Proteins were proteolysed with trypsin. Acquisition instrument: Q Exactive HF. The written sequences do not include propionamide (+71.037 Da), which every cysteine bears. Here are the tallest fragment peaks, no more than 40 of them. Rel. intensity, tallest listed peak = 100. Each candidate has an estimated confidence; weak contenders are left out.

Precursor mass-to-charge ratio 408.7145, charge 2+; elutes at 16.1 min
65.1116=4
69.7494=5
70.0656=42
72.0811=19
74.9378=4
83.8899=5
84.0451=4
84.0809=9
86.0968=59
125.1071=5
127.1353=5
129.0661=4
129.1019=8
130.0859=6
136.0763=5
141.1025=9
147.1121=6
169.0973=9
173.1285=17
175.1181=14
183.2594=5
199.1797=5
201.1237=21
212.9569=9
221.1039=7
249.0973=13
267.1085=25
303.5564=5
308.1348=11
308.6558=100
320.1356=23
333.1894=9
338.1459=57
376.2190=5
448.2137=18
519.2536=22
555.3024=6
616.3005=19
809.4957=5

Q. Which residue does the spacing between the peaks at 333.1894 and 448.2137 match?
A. The residue mass of aspartate (D) is 115.0269, which matches the gap of 115.0243.

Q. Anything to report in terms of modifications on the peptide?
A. No, none to report.

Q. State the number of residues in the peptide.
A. 8 residues.

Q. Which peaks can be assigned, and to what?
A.
175.1181  y1+ +R
333.1894  y3+ +GT
448.2137  y4+ +D
519.2536  y5+ +A
616.3005  y6+ +P
308.6558  y6++
201.1237  b2+ +LS
173.1285  a2+
141.1025  internal PA-CO
169.0973  internal PA
70.0656  imm. P
86.0968  imm. L/I

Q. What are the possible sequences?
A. {"LSPADGTR": "confident"}

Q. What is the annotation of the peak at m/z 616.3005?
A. Ion y6+ is the peak at m/z 616.3005: the last 6 residues (PADGTR), charge 1+.

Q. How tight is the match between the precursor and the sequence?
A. theoretical_mz=408.7141; error=+0.9 ppm.

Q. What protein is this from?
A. Collagen alpha-1(XII) chain (COL12A1, F1N401), residues 2239 to 2246.